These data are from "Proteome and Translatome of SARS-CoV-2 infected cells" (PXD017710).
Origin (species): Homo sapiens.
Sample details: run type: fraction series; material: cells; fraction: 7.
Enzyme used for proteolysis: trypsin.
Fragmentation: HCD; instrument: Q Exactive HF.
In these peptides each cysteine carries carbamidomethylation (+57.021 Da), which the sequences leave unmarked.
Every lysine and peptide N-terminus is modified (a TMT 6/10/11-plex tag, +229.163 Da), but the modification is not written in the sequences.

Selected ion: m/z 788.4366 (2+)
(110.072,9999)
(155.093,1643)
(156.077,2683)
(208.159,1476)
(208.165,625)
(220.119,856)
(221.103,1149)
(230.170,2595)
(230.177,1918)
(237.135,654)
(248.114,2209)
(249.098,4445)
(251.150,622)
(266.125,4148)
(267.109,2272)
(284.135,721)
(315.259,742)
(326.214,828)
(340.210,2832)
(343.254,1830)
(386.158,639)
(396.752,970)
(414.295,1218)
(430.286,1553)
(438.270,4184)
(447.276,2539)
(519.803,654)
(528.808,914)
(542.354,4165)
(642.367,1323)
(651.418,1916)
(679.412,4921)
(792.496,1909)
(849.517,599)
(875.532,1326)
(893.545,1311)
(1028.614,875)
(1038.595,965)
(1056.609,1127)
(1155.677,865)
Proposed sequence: LAQHITYVHQH
Reliability: 99%
Mods: only the fixed ones
Formula: C69[13C]4H111N20[15N]O18
Monoisotopic mass: 1574.8520 Da
Precursor error: +4.2 ppm
Share of listed intensity explained: 72%
Cleavages seen: 10 of 10
From protein: DNA replication licensing factor MCM7 (MCM7, P33993)
Residues: 533-543
Peptide ends: one end was not made by the enzyme
Order taken from the database: none
Annotated peaks: 110.072 Imm-H; 156.077 y1; 230.170 cleaved tag; 237.135 int. VH; 251.150 int. HI; 266.125 y2-H2O; 267.109 y2-NH3; 284.135 y2; 315.259 a1; 343.254 b1; 396.752 b5(2+); 414.295 b2; 438.270 b6-H2O(2+); 447.276 b6(2+); 519.803 b7-H2O(2+); 528.808 b7(2+); 542.354 b3; 651.418 a4; 679.412 b4; 792.496 b5; 875.532 b6-H2O; 893.545 b6; 1028.614 a7; 1038.595 b7-H2O; 1056.609 b7; 1155.677 b8